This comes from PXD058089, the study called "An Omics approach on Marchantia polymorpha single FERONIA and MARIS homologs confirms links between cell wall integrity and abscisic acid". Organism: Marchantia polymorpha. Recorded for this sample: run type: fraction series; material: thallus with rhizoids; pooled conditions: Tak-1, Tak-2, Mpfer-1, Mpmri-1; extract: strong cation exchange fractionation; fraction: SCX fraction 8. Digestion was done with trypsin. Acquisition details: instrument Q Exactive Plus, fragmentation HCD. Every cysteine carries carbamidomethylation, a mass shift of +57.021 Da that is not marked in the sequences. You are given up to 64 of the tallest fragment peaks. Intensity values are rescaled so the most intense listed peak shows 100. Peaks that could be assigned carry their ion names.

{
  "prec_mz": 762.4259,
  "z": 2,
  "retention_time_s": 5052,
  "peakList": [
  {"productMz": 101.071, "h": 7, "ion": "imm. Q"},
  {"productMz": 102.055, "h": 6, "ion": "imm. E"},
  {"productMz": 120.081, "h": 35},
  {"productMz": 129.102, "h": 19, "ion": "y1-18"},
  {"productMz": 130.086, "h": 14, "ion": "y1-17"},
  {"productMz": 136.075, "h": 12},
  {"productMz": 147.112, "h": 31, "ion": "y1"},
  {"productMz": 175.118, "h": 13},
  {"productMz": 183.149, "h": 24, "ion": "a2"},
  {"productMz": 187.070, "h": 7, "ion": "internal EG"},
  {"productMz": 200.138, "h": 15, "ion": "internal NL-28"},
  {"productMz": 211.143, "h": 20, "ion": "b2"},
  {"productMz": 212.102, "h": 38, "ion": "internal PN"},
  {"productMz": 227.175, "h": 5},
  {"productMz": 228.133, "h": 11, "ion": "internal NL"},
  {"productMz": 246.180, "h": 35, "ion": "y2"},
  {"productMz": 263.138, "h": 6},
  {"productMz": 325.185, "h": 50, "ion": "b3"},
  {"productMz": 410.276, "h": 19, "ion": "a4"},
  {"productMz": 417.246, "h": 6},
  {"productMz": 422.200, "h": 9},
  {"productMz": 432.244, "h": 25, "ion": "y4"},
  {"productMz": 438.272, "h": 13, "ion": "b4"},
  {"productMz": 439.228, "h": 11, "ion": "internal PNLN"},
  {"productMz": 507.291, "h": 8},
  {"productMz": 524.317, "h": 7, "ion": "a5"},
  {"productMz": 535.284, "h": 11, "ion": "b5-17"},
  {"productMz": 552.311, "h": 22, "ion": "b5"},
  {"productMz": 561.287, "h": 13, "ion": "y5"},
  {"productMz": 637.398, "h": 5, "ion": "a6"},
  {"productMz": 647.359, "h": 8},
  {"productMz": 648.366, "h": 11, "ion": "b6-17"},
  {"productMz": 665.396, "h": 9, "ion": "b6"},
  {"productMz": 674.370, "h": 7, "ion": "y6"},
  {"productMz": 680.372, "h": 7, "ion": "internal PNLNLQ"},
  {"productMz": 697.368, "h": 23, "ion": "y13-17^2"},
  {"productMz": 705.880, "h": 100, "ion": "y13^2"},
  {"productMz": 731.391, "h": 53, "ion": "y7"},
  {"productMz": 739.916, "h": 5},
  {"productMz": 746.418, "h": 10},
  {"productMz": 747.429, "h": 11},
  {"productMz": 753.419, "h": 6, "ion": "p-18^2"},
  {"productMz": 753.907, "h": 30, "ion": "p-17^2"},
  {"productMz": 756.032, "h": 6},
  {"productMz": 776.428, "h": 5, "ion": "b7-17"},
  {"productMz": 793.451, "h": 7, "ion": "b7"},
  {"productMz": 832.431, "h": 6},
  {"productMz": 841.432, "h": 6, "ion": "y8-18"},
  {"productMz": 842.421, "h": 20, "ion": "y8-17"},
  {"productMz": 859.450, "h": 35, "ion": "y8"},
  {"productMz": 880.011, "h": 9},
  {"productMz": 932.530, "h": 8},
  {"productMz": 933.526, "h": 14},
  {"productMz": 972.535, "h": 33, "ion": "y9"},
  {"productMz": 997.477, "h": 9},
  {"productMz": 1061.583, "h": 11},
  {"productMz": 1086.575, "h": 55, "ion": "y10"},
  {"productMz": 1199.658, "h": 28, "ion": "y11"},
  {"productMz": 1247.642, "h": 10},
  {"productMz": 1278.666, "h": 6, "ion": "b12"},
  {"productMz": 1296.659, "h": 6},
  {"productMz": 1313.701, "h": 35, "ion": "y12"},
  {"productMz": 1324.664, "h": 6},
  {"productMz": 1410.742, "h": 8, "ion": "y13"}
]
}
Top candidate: LPNLNLQGLEGEVK (confidence 99%)
Elemental formula: C67H114N18O22
Share of listed intensity explained: 81%
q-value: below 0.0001
Order taken from the database: G11-E12